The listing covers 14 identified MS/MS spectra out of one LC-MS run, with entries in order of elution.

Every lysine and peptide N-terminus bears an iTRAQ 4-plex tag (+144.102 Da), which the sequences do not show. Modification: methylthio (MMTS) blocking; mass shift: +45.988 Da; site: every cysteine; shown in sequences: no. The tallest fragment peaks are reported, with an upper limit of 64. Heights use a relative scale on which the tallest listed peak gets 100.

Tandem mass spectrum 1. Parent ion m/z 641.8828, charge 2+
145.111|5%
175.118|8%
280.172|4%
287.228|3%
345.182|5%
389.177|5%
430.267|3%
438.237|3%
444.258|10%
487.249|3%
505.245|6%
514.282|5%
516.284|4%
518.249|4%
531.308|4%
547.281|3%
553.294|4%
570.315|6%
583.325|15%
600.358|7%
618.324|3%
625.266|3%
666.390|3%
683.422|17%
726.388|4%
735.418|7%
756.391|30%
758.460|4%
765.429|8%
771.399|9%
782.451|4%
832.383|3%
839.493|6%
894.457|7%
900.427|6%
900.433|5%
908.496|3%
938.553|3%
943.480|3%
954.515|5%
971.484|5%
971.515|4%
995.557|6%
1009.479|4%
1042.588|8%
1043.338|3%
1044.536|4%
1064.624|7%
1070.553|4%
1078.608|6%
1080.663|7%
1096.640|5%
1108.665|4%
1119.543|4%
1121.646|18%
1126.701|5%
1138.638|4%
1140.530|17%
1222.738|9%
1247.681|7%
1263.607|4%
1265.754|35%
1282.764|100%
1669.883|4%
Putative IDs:
  GLERPLQGLR [99%]
PTMs: only the fixed ones
Calculated monoisotopic mass: 1281.7639 Da
Explained intensity: 37%
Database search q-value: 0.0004
Order not fixed by the main ion series: G1-E3, P5-Q7
Annotation: [(1282.764, "parent"), (683.422, "y6"), (583.325, "b4-NH3"), (444.258, "b3"), (175.118, "y1"), (1064.624, "y9-NH3"), (1080.663, "a9"), (600.358, "b4"), (995.557, "b8"), (145.111, "cleaved tag"), (1108.665, "b9"), (938.553, "b7"), (666.390, "y6-NH3")]

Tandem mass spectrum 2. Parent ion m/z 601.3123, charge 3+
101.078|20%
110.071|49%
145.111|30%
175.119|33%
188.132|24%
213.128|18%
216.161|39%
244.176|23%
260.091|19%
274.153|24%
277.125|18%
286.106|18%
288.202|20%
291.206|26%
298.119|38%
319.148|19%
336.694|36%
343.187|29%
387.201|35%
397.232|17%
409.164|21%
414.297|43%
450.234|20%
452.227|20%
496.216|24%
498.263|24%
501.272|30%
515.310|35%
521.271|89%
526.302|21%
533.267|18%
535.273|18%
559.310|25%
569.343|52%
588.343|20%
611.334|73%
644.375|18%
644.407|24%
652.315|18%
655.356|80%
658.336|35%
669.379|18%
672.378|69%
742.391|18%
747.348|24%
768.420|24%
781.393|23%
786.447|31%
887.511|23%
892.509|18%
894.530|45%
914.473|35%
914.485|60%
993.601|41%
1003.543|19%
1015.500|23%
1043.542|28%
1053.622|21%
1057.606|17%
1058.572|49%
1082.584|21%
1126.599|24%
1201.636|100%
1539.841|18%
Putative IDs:
  LREELEETHAQFR [90%]
PTMs: only the fixed ones
Calculated monoisotopic mass: 1800.9240 Da
Explained intensity: 21%
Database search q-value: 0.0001
Order not fixed by the main ion series: L1-R2, L5-E7, H9-F12
Annotation: [(655.356, "b4-NH3"), (672.378, "b4"), (110.071, "imm. H"), (414.297, "b2"), (336.694, "b4(2+)"), (658.336, "y5"), (175.119, "y1"), (1043.542, "b7"), (1126.599, "b8-H2O"), (526.302, "b3-NH3")]

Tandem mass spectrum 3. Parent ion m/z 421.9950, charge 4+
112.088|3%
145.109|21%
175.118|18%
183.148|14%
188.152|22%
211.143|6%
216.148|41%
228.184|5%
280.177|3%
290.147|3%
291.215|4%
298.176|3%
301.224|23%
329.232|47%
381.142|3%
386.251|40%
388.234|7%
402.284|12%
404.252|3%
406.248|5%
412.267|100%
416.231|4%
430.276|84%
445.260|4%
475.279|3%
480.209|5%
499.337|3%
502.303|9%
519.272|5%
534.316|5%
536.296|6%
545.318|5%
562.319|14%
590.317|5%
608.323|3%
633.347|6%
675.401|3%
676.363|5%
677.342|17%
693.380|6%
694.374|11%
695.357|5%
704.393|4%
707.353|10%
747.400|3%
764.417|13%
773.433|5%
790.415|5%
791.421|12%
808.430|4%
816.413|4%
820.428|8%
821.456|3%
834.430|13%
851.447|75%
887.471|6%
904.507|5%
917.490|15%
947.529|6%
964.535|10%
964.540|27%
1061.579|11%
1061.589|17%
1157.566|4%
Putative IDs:
  ALTPPPLSAMKDR [99%]
PTMs: only the fixed ones
Calculated monoisotopic mass: 1683.9585 Da
Explained intensity: 62%
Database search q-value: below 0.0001
Order not fixed by the main ion series: M10-K11
Annotation: [(412.267, "b3-H2O"), (430.276, "b3"), (851.447, "y6"), (329.232, "b2"), (216.148, "b1"), (188.152, "a1"), (145.109, "cleaved tag"), (175.118, "y1"), (1061.589, "y8"), (183.148, "internal PL-CO"), (764.417, "y5"), (834.430, "y6-NH3"), (402.284, "a3"), (964.535, "y7"), (693.380, "y4"), (211.143, "internal PL"), (519.272, "internal MKD"), (676.363, "y4-NH3"), (545.318, "y3-NH3"), (298.176, "internal PLS"), (290.147, "y2"), (475.279, "internal AMK"), (747.400, "y5-NH3"), (112.088, "imm. R-NH3")]

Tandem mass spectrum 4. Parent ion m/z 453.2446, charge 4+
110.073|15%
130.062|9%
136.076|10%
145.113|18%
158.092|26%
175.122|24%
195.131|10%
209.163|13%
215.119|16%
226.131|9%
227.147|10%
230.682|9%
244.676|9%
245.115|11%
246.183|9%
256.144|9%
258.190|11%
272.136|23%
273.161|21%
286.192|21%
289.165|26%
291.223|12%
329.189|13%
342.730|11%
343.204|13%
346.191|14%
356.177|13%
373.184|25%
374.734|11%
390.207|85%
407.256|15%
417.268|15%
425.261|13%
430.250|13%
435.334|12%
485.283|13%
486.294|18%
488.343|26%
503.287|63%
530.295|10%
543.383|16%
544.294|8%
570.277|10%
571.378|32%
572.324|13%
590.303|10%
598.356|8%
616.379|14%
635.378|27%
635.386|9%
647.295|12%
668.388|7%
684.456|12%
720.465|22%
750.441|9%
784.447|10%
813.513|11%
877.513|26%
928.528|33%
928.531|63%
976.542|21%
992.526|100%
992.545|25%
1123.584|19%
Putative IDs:
  KAM[Oxidation]LEDMAILTGGR [98%]
PTMs: oxidation on M3
Calculated monoisotopic mass: 1808.9732 Da
Explained intensity: 53%
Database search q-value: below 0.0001
Order not fixed by the main ion series: K1-A2
Annotation: [(992.526, "b6"), (390.207, "y4"), (503.287, "y5"), (928.531, "b6-CH4SO"), (571.378, "b3-CH4SO"), (635.378, "b3"), (158.092, "y1-NH3"), (289.165, "y3"), (488.343, "b2"), (877.513, "b5"), (373.184, "y4-NH3"), (175.122, "y1"), (272.136, "y3-NH3"), (1123.584, "b7"), (616.379, "y6"), (430.250, "b5-H2O(2+)"), (485.283, "y5-H2O"), (813.513, "b5-CH4SO"), (374.734, "b4(2+)"), (244.676, "b2(2+)"), (598.356, "y6-H2O")]

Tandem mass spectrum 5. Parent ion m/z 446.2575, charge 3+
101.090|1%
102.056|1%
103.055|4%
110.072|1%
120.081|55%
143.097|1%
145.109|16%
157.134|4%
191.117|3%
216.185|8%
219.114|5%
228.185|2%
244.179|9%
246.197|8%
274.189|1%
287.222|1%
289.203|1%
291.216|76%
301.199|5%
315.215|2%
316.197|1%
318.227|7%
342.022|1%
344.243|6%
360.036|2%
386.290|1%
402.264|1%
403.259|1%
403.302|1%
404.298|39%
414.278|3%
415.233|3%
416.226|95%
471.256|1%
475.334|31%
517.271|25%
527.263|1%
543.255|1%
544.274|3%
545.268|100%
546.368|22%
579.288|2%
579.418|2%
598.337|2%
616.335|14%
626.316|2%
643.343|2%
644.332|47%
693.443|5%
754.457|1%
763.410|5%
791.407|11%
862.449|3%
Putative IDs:
  VGDEVFAAIK [99%]
PTMs: only the fixed ones
Calculated monoisotopic mass: 1335.7642 Da
Explained intensity: 88%
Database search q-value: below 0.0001
Order not fixed by the main ion series: none
Annotation: [(545.268, "b4"), (416.226, "b3"), (291.216, "y1"), (120.081, "imm. F"), (644.332, "b5"), (404.298, "y2"), (475.334, "y3"), (517.271, "a4"), (546.368, "y4"), (145.109, "cleaved tag"), (791.407, "b6"), (244.179, "b1"), (216.185, "a1"), (301.199, "b2"), (693.443, "y5"), (763.410, "a6"), (219.114, "internal FA"), (862.449, "b7"), (191.117, "internal FA-CO"), (626.316, "b5-H2O"), (102.056, "imm. E"), (527.263, "b4-H2O"), (386.290, "y2-H2O"), (274.189, "y1-NH3")]

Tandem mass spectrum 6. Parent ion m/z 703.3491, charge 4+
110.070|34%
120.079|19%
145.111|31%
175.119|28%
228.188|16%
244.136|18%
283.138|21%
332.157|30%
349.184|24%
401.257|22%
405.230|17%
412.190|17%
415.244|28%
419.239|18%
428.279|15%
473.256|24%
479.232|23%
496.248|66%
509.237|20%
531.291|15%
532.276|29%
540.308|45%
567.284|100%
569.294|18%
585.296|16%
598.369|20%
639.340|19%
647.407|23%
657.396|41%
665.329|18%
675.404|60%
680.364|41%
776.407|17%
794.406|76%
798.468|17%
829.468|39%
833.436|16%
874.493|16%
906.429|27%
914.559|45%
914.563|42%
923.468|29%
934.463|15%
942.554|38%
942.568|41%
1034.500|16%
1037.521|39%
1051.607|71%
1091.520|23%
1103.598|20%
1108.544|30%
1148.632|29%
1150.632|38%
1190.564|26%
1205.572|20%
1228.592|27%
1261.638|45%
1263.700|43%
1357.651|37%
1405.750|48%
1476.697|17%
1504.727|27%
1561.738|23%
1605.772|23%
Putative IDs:
  GNSKPGIHCEFTPGQENLAFSSR [99%]
PTMs: only the fixed ones
Calculated monoisotopic mass: 2809.3520 Da
Explained intensity: 55%
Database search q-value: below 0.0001
Order not fixed by the main ion series: G1-K4, P5-G6, G14-Q15
Annotation: [(567.284, "y5"), (794.406, "y7"), (496.248, "y4"), (675.404, "b4"), (914.559, "a7"), (540.308, "b8(2+)"), (657.396, "b4-H2O"), (680.364, "y6"), (829.468, "b6"), (942.554, "b7"), (1357.651, "b10"), (110.070, "imm. H"), (332.157, "y3-NH3"), (1108.544, "y10"), (923.468, "y8"), (415.244, "b6(2+)"), (175.119, "y1"), (906.429, "y8-NH3"), (1504.727, "b11"), (1228.592, "b9"), (349.184, "y3"), (1091.520, "y10-NH3"), (479.232, "y4-NH3"), (1605.772, "b12"), (647.407, "a4"), (283.138, "internal PGQ"), (1205.572, "y11"), (120.079, "imm. F"), (244.136, "y2-H2O"), (776.407, "y7-H2O"), (1034.500, "y9-NH3")]

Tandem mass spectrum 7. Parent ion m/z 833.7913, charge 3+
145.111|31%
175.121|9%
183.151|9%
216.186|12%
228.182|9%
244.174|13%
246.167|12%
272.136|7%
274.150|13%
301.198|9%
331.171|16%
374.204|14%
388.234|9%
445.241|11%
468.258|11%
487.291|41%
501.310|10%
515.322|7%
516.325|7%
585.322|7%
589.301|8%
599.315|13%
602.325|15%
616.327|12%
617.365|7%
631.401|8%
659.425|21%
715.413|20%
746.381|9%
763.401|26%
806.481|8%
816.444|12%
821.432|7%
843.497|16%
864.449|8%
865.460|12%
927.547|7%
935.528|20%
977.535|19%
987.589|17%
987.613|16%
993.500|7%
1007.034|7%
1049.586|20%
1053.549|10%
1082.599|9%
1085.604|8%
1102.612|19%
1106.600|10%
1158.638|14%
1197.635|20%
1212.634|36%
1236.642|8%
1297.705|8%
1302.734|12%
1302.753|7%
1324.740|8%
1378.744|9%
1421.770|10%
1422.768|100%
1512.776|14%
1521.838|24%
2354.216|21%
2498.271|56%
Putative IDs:
  EIKFEFDTVDKLDVVNR [99%]
PTMs: only the fixed ones
Calculated monoisotopic mass: 2498.3746 Da
Explained intensity: 28%
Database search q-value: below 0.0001
Order not fixed by the main ion series: I2-K3, F4-E5, T8-V9, V15-N16
Annotation: [(487.291, "y4"), (659.425, "b3"), (935.528, "b5"), (1197.635, "b7"), (715.413, "y6"), (1102.612, "y8"), (987.613, "y7"), (602.325, "y5"), (1512.776, "b10"), (274.150, "b1"), (599.315, "b7(2+)"), (501.310, "internal DKL"), (1082.599, "b6"), (388.234, "y3"), (175.121, "y1"), (1085.604, "y8-NH3"), (272.136, "y2-NH3"), (1302.753, "y10"), (1007.034, "b13(2+)")]
Likely also present: VPIYALTPQVYTR/2 at m/z 832.97, with y6 763.401, y7 864.449, y8 977.535, y12 1421.770

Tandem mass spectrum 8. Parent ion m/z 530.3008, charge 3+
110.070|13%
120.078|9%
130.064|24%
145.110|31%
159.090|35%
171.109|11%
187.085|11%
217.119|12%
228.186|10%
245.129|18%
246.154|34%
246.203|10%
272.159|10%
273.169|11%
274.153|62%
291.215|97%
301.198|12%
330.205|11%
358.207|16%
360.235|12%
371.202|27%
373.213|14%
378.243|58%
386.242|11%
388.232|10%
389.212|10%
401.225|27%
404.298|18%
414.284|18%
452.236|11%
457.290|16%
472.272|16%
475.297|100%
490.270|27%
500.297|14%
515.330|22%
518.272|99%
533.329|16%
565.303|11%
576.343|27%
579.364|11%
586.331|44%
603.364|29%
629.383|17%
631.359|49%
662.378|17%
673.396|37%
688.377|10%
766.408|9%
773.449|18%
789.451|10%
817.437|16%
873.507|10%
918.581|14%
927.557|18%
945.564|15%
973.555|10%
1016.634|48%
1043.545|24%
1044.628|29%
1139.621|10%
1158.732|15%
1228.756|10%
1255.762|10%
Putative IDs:
  EPFIWVPTPSK [99%]
PTMs: only the fixed ones
Calculated monoisotopic mass: 1587.8904 Da
Explained intensity: 53%
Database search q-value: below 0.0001
Order not fixed by the main ion series: none
Annotation: [(475.297, "y3"), (518.272, "b3"), (291.215, "y1"), (274.153, "b1"), (378.243, "y2"), (631.359, "b4"), (673.396, "y5"), (159.090, "imm. W"), (246.154, "a1"), (145.110, "cleaved tag"), (603.364, "a4"), (490.270, "a3"), (371.202, "b2"), (576.343, "y4"), (245.129, "internal PF"), (817.437, "b5"), (457.290, "y3-H2O"), (360.235, "y2-H2O"), (120.078, "imm. F")]

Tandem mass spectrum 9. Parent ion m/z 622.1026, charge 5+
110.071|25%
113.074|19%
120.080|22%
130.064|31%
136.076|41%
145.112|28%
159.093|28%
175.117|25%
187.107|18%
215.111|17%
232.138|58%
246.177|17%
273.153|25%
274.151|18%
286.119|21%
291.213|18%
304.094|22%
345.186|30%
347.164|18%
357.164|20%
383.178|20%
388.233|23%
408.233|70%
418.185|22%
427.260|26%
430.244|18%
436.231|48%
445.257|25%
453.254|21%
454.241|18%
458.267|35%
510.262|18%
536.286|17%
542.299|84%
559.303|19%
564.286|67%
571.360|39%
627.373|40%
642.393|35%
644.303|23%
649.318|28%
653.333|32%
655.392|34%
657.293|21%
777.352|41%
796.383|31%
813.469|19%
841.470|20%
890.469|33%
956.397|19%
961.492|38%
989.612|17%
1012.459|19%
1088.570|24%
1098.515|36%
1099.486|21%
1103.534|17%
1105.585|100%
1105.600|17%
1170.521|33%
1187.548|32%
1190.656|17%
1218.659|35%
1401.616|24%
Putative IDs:
  AGYQPGKDIWLGMDVASSEFYRDGR [90%]
PTMs: only the fixed ones
Calculated monoisotopic mass: 3105.5222 Da
Explained intensity: 46%
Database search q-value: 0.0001
Order not fixed by the main ion series: A1-Y3, P5-D8, W10-M13, D14-V15, A16-R22
Annotation: [(1105.585, "b8"), (542.299, "internal PGKD"), (408.233, "a3"), (564.286, "b4"), (232.138, "y2"), (436.231, "b3"), (136.076, "imm. Y"), (1218.659, "b9"), (1170.521, "y10-NH3"), (1187.548, "y10"), (796.383, "y6-NH3"), (159.093, "imm. W"), (175.117, "y1"), (1088.570, "b8-NH3"), (1401.616, "y12"), (644.303, "b5-NH3"), (120.080, "imm. F"), (304.094, "internal GMD"), (1099.486, "y9-NH3"), (1012.459, "y8-NH3"), (347.164, "y3"), (536.286, "a4"), (215.111, "y2-NH3")]

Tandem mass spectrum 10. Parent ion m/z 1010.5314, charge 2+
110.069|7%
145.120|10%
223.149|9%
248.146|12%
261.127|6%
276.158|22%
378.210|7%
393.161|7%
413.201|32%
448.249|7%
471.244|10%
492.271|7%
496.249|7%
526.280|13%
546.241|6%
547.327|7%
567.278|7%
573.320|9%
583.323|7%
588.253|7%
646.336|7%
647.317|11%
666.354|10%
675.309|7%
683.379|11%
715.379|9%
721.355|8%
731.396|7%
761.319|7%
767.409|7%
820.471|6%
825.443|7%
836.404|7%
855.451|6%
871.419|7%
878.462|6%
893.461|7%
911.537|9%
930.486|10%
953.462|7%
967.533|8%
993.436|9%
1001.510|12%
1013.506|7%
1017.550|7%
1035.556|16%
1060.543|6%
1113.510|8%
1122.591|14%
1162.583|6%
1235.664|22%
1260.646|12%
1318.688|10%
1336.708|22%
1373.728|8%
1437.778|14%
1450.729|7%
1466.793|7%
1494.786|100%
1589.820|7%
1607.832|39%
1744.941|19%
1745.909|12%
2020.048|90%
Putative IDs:
  MHIGTTLSQFIIEETR [99%]
PTMs: only the fixed ones
Calculated monoisotopic mass: 2019.0581 Da
Explained intensity: 43%
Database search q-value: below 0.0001
Order not fixed by the main ion series: Q9-F10, I12-R16
Annotation: [(1494.786, "y13"), (1607.832, "y14"), (413.201, "b2"), (1235.664, "y10"), (1336.708, "y11"), (1744.941, "y15"), (1035.556, "y8"), (1122.591, "y9"), (1437.778, "y12"), (1260.646, "b10"), (1318.688, "y11-H2O"), (666.354, "b5-H2O"), (967.533, "b8-H2O"), (1373.728, "b11"), (1017.550, "y8-H2O"), (110.069, "imm. H"), (583.323, "b4"), (767.409, "b6-H2O")]

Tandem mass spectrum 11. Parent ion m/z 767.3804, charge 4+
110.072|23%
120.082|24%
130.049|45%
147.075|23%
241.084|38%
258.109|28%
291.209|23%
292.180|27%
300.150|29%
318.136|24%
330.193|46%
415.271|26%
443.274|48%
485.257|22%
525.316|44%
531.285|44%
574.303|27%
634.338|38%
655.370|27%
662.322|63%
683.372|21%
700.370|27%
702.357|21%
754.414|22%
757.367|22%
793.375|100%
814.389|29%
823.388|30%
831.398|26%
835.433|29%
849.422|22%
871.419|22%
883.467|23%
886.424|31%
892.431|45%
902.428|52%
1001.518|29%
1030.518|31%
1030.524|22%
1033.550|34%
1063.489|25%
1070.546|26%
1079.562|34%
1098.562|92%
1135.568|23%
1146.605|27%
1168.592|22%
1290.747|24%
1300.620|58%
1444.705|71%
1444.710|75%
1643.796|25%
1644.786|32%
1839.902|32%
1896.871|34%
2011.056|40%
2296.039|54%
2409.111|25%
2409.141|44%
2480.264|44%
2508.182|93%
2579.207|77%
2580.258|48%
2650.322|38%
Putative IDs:
  GQIMNARDWLDAEHDDRQIVAVLEQ [99%]
PTMs: only the fixed ones
Calculated monoisotopic mass: 3065.5111 Da
Explained intensity: 32%
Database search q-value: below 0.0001
Order not fixed by the main ion series: G1-Q2, N5-D8, W9-D11, A12-E13, H14-D15, D16-Q18, V22-E24
Annotation: [(2508.182, "b20"), (2579.207, "b21"), (1444.710, "b11"), (2296.039, "b18"), (443.274, "b3"), (330.193, "b2"), (130.049, "y1-NH3"), (2409.141, "b19"), (634.338, "y11-H2O(2+)"), (1896.871, "b15"), (1644.786, "b13"), (814.389, "b13-NH3(2+)"), (258.109, "y2-H2O"), (574.303, "b4"), (415.271, "a3"), (147.075, "y1"), (110.072, "imm. H"), (1030.524, "b8")]

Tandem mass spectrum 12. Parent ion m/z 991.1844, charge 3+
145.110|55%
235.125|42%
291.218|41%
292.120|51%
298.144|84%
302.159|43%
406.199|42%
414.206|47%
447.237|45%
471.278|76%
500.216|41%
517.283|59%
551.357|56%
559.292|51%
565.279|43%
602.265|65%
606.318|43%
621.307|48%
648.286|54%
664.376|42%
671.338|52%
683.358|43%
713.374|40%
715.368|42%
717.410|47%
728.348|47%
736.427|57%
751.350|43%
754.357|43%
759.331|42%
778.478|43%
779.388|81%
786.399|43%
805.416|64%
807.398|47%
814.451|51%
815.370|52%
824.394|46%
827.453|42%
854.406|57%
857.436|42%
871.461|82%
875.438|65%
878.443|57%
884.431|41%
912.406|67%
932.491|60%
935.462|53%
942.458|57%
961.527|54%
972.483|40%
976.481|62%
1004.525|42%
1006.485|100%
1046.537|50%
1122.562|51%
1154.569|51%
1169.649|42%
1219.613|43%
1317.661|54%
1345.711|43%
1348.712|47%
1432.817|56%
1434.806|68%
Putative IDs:
  DGTM[Oxidation]TLVGAPAEPHPSPEVFNLIFK [90%]
PTMs: oxidation on M4
Calculated monoisotopic mass: 2970.5405 Da
Explained intensity: 21%
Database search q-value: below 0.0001
Order not fixed by the main ion series: D1-L6, P10-H14, P15-N21, I23-F24
Annotation: [(1006.485, "b9"), (871.461, "b8-CH4SO"), (779.388, "b6"), (1434.806, "y11"), (878.443, "b7"), (551.357, "y3"), (145.110, "cleaved tag"), (648.286, "b5-H2O"), (935.462, "b8"), (1154.569, "b21(2+)"), (291.218, "y1")]

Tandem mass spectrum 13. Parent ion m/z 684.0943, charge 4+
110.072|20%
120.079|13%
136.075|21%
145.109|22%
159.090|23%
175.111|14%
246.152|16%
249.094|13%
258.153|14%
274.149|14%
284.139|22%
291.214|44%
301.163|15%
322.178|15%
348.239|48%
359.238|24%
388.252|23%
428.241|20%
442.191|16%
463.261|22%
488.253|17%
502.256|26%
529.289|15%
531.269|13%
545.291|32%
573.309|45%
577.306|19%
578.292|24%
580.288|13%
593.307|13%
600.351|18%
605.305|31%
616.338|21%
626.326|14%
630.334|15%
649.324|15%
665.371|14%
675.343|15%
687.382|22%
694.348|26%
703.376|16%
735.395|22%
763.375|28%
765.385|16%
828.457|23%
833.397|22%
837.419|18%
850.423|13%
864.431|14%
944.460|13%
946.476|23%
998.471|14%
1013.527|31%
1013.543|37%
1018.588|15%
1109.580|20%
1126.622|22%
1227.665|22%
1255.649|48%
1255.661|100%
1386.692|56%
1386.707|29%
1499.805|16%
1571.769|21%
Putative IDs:
  IADRIDANLEMLAVAETWDNGK [95%]
  IADRIDANLEMLAVAETWNDGK [5%]
The order of two neighbouring residues is in doubt.
PTMs: only the fixed ones
Calculated monoisotopic mass: 2732.4047 Da
Explained intensity: 33%
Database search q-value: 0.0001
Order not fixed by the main ion series: I1-R4, I5-D6, A7-N8, A13-E16, D19-N20
Annotation for the first candidate: [(1255.661, "b10"), (348.239, "y2"), (291.214, "y1"), (1013.543, "b8"), (1386.707, "b11"), (763.375, "y5"), (159.090, "imm. W"), (828.457, "b6"), (1126.622, "b9"), (145.109, "cleaved tag"), (1109.580, "b9-NH3"), (577.306, "y4"), (600.351, "b4"), (1499.805, "b12"), (864.431, "y6"), (944.460, "y16-H2O(2+)")]

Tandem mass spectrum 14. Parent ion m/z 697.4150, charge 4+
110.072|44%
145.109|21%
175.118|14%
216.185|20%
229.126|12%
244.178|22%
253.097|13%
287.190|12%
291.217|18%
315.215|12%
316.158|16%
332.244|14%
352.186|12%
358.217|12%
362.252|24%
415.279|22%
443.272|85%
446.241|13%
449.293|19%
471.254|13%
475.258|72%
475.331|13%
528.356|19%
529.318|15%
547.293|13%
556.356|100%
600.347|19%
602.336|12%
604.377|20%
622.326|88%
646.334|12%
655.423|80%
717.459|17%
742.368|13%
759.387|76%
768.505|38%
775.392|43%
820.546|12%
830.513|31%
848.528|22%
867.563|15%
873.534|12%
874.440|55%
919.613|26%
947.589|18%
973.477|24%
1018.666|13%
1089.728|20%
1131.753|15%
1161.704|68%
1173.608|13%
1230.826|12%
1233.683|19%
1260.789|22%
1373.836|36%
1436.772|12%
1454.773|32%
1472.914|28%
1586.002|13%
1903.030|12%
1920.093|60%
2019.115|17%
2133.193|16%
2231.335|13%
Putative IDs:
  VAQLVLVPVIRPAITVVDHFAASAR [99%]
PTMs: only the fixed ones
Calculated monoisotopic mass: 2785.6452 Da
Explained intensity: 56%
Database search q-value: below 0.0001
Order not fixed by the main ion series: P8-R11, P12-I14, T15-V16, V17-D18, A21-A24
Annotation: [(556.356, "b4"), (622.326, "y6"), (443.272, "b3"), (655.423, "b5"), (759.387, "y7"), (475.258, "y5"), (1920.093, "y18"), (110.072, "imm. H"), (768.505, "b6"), (1454.773, "y14"), (973.477, "y9"), (244.178, "b1"), (415.279, "a3"), (145.109, "cleaved tag"), (216.185, "a1"), (947.589, "b8-NH3"), (2019.115, "y19"), (316.158, "y3-NH3"), (867.563, "b7"), (175.118, "y1"), (2231.335, "y21"), (1173.608, "y11"), (742.368, "y7-NH3"), (1903.030, "y18-NH3"), (229.126, "y2-NH3"), (1436.772, "y14-H2O"), (315.215, "b2")]

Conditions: In terms of species, the sample is from Acidithiobacillus ferrooxidans ATCC 53993. The sample: strain: ATCC 53993; material: cells; itraq mix: control (114), adapted to 100 mM CdSO4 (115), 60 min shock in 75 mM CdSO4 (116). Protease for the digest: trypsin. The instrument in this experiment was TripleTOF 5600.